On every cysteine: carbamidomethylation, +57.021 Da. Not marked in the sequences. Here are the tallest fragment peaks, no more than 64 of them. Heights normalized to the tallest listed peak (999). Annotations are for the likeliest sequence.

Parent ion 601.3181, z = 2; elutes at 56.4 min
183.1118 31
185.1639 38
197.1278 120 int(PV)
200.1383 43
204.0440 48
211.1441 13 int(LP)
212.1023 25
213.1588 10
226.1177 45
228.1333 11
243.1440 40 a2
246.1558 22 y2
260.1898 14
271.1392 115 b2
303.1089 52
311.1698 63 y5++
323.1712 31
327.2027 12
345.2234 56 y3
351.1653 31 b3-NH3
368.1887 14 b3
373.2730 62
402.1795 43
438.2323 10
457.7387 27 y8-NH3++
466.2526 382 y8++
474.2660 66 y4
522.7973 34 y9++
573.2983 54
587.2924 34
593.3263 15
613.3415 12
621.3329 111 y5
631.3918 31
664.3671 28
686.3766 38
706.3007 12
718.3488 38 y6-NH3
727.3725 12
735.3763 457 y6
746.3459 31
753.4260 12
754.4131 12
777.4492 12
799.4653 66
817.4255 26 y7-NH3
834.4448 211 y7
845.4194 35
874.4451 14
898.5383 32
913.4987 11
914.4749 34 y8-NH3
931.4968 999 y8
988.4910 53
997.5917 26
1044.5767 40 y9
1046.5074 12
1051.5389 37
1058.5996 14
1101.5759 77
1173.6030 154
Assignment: [Carbamyl]-NLPVNFEVAR
Confidence: 0.99
Chemical formula: C53H84N16O16; Calculated mass: 1200.6251 Da; Precursor mass error: -2.9 ppm; Intensity explained: 69%; Taxon: Homo sapiens; Measured neutral mass: 1200.622 Da; Order taken from the database: A9-R10

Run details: The sample analysed here came from Homo sapiens. Recorded for this sample: strain: BT-474; material: cultured breast cancer cells; extract: full proteome, hydrophilic strong anion exchange fractionation; fraction: 5. The enzyme used for digestion was trypsin. Fragment ions were generated by HCD.